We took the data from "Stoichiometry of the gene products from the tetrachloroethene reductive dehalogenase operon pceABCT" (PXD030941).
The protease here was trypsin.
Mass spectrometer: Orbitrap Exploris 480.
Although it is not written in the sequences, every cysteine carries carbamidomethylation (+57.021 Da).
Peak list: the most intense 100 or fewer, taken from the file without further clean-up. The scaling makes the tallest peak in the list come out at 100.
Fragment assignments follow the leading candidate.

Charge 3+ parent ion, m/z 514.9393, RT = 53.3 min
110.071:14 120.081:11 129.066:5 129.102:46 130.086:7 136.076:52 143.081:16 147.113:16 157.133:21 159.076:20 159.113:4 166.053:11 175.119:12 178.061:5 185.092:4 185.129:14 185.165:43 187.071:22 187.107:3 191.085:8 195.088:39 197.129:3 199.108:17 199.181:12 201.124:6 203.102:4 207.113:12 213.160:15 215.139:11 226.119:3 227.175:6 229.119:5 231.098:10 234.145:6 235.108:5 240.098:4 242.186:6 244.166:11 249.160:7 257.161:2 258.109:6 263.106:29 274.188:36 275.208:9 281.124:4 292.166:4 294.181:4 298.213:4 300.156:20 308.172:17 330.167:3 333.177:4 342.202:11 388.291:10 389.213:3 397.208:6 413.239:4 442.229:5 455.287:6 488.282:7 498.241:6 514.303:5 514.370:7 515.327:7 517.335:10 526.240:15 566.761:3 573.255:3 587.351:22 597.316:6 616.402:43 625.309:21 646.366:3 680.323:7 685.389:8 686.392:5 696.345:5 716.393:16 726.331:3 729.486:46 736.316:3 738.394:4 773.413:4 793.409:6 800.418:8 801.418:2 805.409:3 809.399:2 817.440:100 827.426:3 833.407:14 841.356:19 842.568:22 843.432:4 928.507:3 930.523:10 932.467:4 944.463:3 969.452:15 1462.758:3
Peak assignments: 147.113 y1+ | 234.145 y2+ | 397.208 y3+ | 199.108 y3++ | 726.331 y6+ | 841.356 y7+ | 969.452 y8+ | 566.761 y9++ | 185.129 b2+ | 298.213 b3+ | 129.102 y1-H2O+ | 130.086 y1-NH3+ | 157.133 a2+ | 136.076 imm. Y
Candidate peptides: {"IAIIYKN[Deamidated]DDVYSK": "probable"}
Mods: deamidation on N7 | Formula: C71H111N15O23 | Monoisotopic mass: 1541.7977 Da | Bond coverage: 9 of 12